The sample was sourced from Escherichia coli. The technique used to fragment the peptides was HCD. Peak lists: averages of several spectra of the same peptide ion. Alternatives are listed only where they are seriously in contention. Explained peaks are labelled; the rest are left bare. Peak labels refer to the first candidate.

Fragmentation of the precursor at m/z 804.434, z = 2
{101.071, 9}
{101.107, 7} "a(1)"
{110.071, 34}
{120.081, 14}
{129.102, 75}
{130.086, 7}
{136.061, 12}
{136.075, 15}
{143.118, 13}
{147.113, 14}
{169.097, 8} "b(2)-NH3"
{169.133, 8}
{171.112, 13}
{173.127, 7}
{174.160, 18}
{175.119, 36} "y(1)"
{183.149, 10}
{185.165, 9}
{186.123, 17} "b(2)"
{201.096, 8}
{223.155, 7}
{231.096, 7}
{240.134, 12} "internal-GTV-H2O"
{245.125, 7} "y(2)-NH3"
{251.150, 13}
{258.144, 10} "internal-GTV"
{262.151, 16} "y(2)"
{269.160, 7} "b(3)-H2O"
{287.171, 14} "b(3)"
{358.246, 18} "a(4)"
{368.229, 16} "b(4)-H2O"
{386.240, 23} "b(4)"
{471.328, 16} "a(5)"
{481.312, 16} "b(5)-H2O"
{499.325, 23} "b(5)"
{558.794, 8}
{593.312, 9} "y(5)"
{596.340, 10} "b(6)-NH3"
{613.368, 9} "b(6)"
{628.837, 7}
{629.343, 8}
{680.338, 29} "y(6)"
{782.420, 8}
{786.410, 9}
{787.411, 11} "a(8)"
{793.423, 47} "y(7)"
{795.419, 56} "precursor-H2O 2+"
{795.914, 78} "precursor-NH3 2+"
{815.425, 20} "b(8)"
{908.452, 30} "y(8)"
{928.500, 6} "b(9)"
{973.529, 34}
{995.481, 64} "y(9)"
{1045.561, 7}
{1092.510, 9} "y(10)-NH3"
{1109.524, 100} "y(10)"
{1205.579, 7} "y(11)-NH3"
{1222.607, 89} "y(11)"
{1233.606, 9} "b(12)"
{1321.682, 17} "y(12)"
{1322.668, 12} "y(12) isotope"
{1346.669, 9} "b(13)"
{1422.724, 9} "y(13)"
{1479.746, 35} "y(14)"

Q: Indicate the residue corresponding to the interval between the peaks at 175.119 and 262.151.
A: gap=87.032; residue=serine (S); residue mass=87.032

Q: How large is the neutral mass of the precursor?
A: 1606.853 Da, which is the difference m/z − 1.00728 multiplied by 2.

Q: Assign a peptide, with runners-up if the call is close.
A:
#1 KGTVLNSDISSV[Dioxidation]ISR [very high]

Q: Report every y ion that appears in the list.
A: y1, y2, y5, y6, y7, y8, y9, y10, y11, y12, y13 and y14.

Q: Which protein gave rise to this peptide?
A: D-ribose pyranase (rbsD, P04982), residues 3 to 17.